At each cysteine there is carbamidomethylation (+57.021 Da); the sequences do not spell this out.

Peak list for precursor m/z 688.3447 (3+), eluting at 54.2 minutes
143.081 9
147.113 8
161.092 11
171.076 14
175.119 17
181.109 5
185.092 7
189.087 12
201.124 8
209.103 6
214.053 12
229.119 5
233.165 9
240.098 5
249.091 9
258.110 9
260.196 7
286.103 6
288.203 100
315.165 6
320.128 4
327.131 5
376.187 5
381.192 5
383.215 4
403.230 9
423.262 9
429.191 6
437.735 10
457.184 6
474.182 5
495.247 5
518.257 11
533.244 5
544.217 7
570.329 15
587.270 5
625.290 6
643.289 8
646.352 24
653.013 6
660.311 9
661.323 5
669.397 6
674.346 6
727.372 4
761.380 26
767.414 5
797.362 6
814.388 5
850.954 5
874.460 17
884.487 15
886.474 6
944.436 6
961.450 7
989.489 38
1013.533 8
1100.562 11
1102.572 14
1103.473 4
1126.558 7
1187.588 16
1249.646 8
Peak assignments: none
Ranked matches: none found

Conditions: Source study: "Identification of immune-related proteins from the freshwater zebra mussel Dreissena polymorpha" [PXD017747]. The sample comes from Dreissena polymorpha. Cleaved with trypsin. What were the spectra measured on? Q Exactive HF.